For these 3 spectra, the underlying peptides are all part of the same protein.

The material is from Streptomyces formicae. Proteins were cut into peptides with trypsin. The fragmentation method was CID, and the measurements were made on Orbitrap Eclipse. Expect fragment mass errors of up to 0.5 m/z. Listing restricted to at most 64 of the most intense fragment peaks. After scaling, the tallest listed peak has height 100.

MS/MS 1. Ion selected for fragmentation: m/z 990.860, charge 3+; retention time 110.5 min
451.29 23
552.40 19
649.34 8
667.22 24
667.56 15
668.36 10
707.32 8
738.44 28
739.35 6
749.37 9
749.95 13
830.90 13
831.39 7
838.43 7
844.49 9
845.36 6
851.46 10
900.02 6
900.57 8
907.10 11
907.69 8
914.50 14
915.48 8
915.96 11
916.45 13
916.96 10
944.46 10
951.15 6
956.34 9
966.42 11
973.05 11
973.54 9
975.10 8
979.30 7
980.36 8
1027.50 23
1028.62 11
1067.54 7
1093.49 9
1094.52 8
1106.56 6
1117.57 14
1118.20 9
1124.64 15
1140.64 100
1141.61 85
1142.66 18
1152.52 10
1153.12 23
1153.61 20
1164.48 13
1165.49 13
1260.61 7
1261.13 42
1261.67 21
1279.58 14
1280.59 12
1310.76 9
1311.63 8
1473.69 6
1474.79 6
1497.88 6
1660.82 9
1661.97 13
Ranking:
1) (+304.21)-PDSYFLLPFLYGEGTDLADTK(+304.21) | 99%
Fragment annotation:
1140.64: b7
1141.61: b7+i
738.44: y4
1027.50: b6
451.29: y1
552.40: y2
1124.64: y8
1117.57: b17(2+)
914.50: b5
830.90: b11(2+)
916.45: y14(2+)
966.42: y6
1028.62: b6+i
907.10: y14-H2O(2+)
1152.52: b18(2+)
851.46: y5
749.37: b4-H2O or b10(2+)
1660.82: b11
1310.76: y10
1311.63: y10+i
649.34: y3-H2O
915.48: b5+i
1260.61: b20(2+)
1067.54: y7
1497.88: b10
739.35: y4+i
1474.79: y11+i
1473.69: y11
1106.56: y8-H2O

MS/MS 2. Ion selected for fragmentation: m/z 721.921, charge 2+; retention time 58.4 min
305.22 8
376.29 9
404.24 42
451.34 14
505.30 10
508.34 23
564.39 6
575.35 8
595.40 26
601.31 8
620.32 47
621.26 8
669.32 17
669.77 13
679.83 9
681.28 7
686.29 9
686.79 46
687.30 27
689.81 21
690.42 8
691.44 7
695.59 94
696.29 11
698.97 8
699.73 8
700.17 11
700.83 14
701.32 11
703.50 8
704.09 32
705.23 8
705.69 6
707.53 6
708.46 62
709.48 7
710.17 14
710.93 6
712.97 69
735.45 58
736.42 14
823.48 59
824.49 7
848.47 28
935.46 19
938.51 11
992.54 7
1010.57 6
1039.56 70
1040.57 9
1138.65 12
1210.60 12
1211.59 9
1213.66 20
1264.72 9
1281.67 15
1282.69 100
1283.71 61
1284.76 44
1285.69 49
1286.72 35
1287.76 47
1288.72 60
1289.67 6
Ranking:
1) (+304.21)-VTDDLSGK(+304.21) | 99%
Fragment annotation:
1039.56: y7
712.97: parent-H2O(2+)
708.46: y4
823.48: y5
735.45: b4
620.32: b3
404.24: b1
848.47: b5
595.40: y3
508.34: y2
935.46: b6
451.34: y1
736.42: b4+i
938.51: y6
505.30: b2
376.29: a1
1040.57: y7+i
690.42: y4-H2O
621.26: b3+i
709.48: y4+i
824.49: y5+i
992.54: b7
707.53: a4

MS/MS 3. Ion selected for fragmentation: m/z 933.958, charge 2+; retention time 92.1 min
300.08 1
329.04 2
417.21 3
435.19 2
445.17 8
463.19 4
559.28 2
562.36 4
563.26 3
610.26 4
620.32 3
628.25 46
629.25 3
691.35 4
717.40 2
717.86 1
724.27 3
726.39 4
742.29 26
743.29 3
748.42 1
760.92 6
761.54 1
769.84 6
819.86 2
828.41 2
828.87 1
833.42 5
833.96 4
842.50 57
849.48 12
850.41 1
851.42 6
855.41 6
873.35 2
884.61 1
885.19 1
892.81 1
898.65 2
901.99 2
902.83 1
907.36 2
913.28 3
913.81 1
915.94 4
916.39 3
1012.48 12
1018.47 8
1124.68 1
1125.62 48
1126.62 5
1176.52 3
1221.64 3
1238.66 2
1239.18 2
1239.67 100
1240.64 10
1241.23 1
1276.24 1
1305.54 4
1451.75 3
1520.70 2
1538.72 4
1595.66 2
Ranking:
1) (+304.21)-TGVEGTYLNPDSYF | 99%
Fragment annotation:
1239.67: b9
1125.62: b8
628.25: y5
742.29: y6
849.48: b6
1012.48: b7
1240.64: b9+i
445.17: b2-H2O
1018.47: y8
855.41: y7
1126.62: b8+i
1305.54: y11
562.36: b3
1538.72: b12
691.35: b4
610.26: y5-H2O
463.19: b2
629.25: y5+i
743.29: y6+i
1451.75: b11
1176.52: y10
724.27: y6-H2O
1221.64: b9-H2O
1520.70: b12-H2O
748.42: b5
850.41: b6+i

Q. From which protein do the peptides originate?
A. Maltose/maltodextrin ABC transporter, substrate binding periplasmic protein MalE (KY5_2223, A0A291Q685).

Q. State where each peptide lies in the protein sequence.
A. TGVEGTYLNPDSYF (193-206), PDSYFLLPFLYGEGTDLADTK (202-222), VTDDLSGK (279-286).

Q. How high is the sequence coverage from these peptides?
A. 38 of 431 residues (9%).